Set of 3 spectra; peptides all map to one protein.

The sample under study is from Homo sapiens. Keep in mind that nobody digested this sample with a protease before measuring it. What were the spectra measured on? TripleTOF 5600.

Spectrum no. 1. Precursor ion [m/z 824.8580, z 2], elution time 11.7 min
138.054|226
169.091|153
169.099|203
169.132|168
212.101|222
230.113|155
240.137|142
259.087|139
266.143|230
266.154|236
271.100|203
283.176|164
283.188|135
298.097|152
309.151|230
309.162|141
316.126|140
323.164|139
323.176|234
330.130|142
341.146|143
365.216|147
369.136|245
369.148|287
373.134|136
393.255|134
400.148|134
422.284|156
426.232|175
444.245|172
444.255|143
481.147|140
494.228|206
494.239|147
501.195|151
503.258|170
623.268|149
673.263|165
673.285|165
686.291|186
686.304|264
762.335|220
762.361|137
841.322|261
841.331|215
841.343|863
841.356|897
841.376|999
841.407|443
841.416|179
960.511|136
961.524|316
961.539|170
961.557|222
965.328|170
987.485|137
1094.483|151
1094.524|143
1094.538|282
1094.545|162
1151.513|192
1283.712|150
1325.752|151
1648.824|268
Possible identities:
1. [-17.0265]-QGAEEGPGVPAATTEDH	99%
Peaks accounted for:
- 212.101: a3
- 271.100: y2
- 341.146: a4
- 369.136: b4
- 400.148: y3
- 481.147: b5-NH3
- 501.195: y4
- 673.285: y6
- 841.376: y8
- 1094.524: y11
- 1151.513: y12

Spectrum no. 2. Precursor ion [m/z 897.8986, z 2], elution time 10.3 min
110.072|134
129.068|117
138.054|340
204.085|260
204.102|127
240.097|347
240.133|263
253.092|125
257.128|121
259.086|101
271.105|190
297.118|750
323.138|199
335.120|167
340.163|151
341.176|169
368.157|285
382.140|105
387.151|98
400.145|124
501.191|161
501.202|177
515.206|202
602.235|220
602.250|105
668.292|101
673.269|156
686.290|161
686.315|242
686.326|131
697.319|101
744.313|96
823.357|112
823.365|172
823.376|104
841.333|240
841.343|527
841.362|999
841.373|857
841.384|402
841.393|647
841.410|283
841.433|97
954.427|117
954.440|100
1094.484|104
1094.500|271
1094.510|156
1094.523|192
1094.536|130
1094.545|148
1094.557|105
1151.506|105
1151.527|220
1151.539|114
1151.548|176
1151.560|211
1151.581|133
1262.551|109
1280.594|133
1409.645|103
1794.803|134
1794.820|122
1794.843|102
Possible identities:
1. EQGAEEGPGVPAATTEDH	99%
Peaks accounted for:
- 110.072: Imm-H
- 240.097: b2-H2O
- 240.133: int(PAA)
- 253.092: y2-H2O
- 271.105: y2
- 297.118: b3-H2O
- 368.157: b4-H2O
- 382.140: y3-H2O
- 387.151: int(GAEE)
- 400.145: y3
- 501.191: y4
- 515.206: b5
- 602.235: y5
- 673.269: y6
- 744.313: y7
- 823.357: y8-H2O
- 841.373: y8
- 954.427: b10
- 1094.510: y11
- 1151.527: y12
- 1262.551: y13-H2O
- 1280.594: y13
- 1409.645: y14

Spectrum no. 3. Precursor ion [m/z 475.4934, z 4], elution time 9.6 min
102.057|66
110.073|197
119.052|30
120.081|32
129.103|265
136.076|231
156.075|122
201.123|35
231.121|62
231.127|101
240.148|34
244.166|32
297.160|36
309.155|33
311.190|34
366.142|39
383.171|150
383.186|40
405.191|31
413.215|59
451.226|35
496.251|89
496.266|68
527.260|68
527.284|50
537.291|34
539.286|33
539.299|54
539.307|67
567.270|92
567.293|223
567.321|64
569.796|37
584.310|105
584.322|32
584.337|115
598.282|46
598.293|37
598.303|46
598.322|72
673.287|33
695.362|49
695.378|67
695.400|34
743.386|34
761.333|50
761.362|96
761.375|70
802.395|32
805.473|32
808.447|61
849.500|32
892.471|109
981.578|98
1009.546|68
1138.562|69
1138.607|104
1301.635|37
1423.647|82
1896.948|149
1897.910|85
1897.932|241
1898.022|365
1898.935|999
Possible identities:
1. [-17.0265]-QRDLAKGGTVEYANEKH	99%
Peaks accounted for:
- 110.073: Imm-H
- 136.076: Imm-Y
- 156.075: y1
- 240.148: a2
- 366.142: b3-NH3
- 383.171: b3
- 383.186: y10^3
- 413.215: y3
- 496.251: b4
- 496.266: b10-H2O^2
- 527.260: y4
- 539.299: a5
- 567.293: b5
- 569.796: b11^2
- 598.293: y5
- 695.378: b6
- 761.362: y6
- 892.471: b9-H2O
- 1009.546: b10
- 1138.607: b11
- 1301.635: b12
- 1898.935: precursor

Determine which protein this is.
Piezo-type mechanosensitive ion channel component 1 (PIEZO1, Q92508).